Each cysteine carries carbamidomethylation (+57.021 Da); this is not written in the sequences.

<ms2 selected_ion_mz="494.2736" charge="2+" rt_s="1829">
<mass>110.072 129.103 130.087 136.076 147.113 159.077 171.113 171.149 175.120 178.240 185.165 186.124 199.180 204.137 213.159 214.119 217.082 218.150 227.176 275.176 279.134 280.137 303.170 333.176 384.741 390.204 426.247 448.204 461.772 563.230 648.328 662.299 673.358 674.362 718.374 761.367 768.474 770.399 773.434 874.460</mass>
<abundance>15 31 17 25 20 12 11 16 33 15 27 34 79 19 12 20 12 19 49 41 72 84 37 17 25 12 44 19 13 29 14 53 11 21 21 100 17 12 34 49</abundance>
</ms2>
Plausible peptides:
* ILVVDDDAK - uncertain
* LLVVDDDAK - uncertain
Leucine and isoleucine cannot be told apart here.
Neutral mass: 986.533 Da
Identified fragments for the first candidate: [(129.103, "y1-H2O"), (130.087, "y1-NH3"), (147.113, "y1"), (199.180, "a2"), (218.150, "y2"), (227.176, "b2"), (333.176, "y3"), (448.204, "y4"), (563.230, "y5"), (662.299, "y6"), (761.367, "y7"), (770.399, "b7"), (874.460, "y8")]

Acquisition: The sample is from Moorella thermoacetica ATCC 39073. Sample details: strain: ATCC 39073. Proteins were proteolysed with trypsin. Mass spectrometer Orbitrap Fusion Lumos, fragmentation HCD.